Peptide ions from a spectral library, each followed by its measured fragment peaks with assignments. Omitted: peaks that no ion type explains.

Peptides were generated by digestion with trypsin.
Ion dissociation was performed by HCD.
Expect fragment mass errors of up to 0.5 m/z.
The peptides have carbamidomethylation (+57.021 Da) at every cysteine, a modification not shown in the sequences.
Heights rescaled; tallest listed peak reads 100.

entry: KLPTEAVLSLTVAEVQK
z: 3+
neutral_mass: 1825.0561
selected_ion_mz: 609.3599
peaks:
147.07, 17 <y1>
242.09, 14 <b2>
257.15, 29 <y2-H2O>
258.09, 33 <y2-NH3>
275.17, 29 <y2>
374.18, 40 <y3>
470.16, 21 <b9^2+>
503.27, 37 <y4>
504.23, 10 <y4 isotope>
569.26, 11 <b5>
574.30, 96 <y5>
612.34, 13 <a6>
623.26, 11 <b6-NH3>
640.32, 63 <b6>
641.22, 14 <b6 isotope>
673.35, 51 <y6>
674.27, 11 <y6 isotope>
711.42, 27 <a7>
739.37, 78 <b7>
740.39, 19 <b7 isotope>
774.42, 100 <y7>
775.34, 21 <y7 isotope>
852.44, 32 <b8>
887.43, 23 <y8>
921.48, 38 <b9-H2O>
922.44, 14 <b9-H2O isotope>
939.57, 34 <b9>
974.43, 28 <y9>
975.47, 10 <y9 isotope>
How sure: 0.99

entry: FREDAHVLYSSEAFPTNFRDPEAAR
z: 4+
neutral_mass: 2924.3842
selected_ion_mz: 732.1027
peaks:
175.14, 16 <y1>
217.09, 4 <b3^2+>
317.19, 8 <y3>
378.59, 100 <b6^2+>
428.11, 33 <b7^2+>
484.78, 22 <b8^2+>
543.21, 85 <y5>
548.18, 26 <b4>
566.27, 7 <b9^2+>
619.28, 30 <b5>
620.31, 4 <b5 isotope>
637.25, 28 <y11^2+>
710.89, 13 <y12^2+>
746.28, 13 <y13^2+>
756.24, 53 <b6>
757.19, 17 <b6 isotope>
810.84, 8 <y14^2+>
854.83, 21 <y15^2+>
888.96, 6 <y16-H2O^2+>
897.82, 33 <y16^2+>
968.44, 12 <b8>
969.41, 4 <b8 isotope>
979.40, 32 <y17^2+>
1035.91, 23 <y18^2+>
1058.44, 4 <y9-NH3>
1256.53, 18 <y11-NH3>
1257.63, 8 <y11-NH3 isotope>
1417.55, 5 <b12-NH3>
How sure: 0.99

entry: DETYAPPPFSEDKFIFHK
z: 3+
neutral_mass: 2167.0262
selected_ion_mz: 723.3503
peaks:
147.03, 9 <y1>
217.04, 72 <a2>
245.00, 76 <b2>
266.10, 17 <y2-H2O>
284.16, 26 <y2>
328.09, 52 <b3-H2O>
346.12, 42 <b3>
431.16, 14 <y3>
491.04, 14 <b4-H2O>
659.22, 11 <b6-H2O>
673.22, 45 <y5-H2O>
688.87, 8 <y11-H2O^2+>
691.31, 9 <y5>
697.82, 28 <y11^2+>
730.81, 9 <b13-NH3^2+ or b13-H2O^2+>
737.31, 14 <y12-H2O^2+>
746.35, 100 <y12^2+>
785.82, 8 <y13-H2O^2+>
794.84, 43 <y13^2+>
819.48, 9 <y6>
934.41, 11 <y7>
1045.41, 10 <y8-H2O>
1063.43, 7 <y8>
1150.55, 14 <y9>
1297.55, 12 <y10>
1394.65, 55 <y11>
1395.66, 28 <y11 isotope>
1473.68, 11 <y12-H2O>
1491.68, 30 <y12>
1492.65, 16 <y12 isotope>
How sure: 0.99

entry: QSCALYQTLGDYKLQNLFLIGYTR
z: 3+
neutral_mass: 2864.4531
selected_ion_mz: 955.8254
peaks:
175.08, 38 <y1>
198.04, 31 <b2-H2O>
359.02, 52 <b3-NH3>
429.11, 41 <b4-H2O>
430.07, 75 <b4-NH3>
439.14, 38 <y3>
447.19, 22 <b4>
496.12, 54 <y4>
497.15, 24 <y4 isotope>
609.32, 48 <y5>
722.42, 42 <y6>
812.28, 23 <b14-H2O^2+>
815.35, 21 <y13^2+>
869.40, 66 <y7>
870.41, 23 <y7 isotope>
885.47, 21 <b15^2+>
982.47, 31 <y8>
1008.39, 38 <y17^2+>
1096.62, 64 <y9>
1097.55, 21 <y9 isotope>
1224.57, 100 <y10>
1225.60, 26 <y10 isotope>
1337.74, 99 <y11>
1338.58, 35 <y11 isotope>
1465.71, 38 <y12>
How sure: 0.99

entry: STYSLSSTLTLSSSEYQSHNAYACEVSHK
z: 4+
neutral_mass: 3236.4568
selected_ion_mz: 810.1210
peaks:
161.01, 38 <a2>
171.04, 38 <b2-H2O>
188.95, 66 <b2>
284.12, 47 <y2>
371.17, 94 <y3>
421.12, 32 <b4-H2O>
470.06, 32 <y4>
639.29, 32 <b6>
701.79, 23 <y12^2+>
830.27, 52 <y7>
847.31, 66 <y14^2+>
946.35, 24 <y16-H2O^2+>
955.39, 33 <y16^2+>
993.38, 49 <y8>
998.83, 52 <y17^2+>
1033.33, 25 <y18-H2O^2+>
1042.41, 95 <y18^2+>
1064.25, 29 <y9>
1065.31, 24 <y9 isotope>
1099.47, 28 <y19^2+>
1149.39, 42 <y20^2+>
1178.45, 100 <y10>
1179.47, 36 <y10 isotope>
1206.43, 29 <y21^2+>
1315.46, 94 <y11>
1384.45, 23 <b25^2+ or y12-H2O>
1402.50, 60 <y12>
How sure: 0.99